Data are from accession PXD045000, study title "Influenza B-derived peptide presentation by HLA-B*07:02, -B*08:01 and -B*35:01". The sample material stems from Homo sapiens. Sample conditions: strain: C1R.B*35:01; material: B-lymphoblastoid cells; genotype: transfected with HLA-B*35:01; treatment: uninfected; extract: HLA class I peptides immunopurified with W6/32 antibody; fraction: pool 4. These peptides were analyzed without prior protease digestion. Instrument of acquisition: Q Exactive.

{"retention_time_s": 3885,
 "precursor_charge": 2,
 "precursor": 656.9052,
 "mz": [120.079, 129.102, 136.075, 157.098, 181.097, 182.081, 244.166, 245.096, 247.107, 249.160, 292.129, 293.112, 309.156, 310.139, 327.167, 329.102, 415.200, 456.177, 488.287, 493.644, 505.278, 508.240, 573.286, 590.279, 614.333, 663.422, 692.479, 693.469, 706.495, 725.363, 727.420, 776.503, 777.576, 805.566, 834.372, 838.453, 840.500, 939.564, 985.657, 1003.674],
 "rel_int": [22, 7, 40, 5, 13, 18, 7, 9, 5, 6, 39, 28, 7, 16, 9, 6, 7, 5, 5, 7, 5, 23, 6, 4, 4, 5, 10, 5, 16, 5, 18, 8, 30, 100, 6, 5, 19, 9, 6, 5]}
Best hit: IPLRLLVPTQY (confidence 0.90)
Elemental formula: C63H105N15O15
Matched intensity: 64%
Bond coverage: 4 of 10
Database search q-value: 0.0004
Protein's organism: Homo sapiens
Precursor neutral mass: 1311.796 Da
Fragment matches: b7 at 805.57; imm Y at 136.08; y2-H2O at 292.13; a7 at 777.58; y2-NH3 at 293.11; y4 at 508.24; y1 at 182.08; y2 at 310.14; b6 at 706.50; internal PLRLLV at 692.48; internal PTQ at 327.17; internal PTQ-H2O at 309.16; b9-H2O at 985.66; b9 at 1003.67; y5-NH3 at 590.28
Probably mixed in: M(+15.99)PAVKAIIYQY, 2+, precursor 656.85. Ions: b2 at 245.10; b4 at 415.20; b6 at 614.33; b7 at 727.42; b8 at 840.50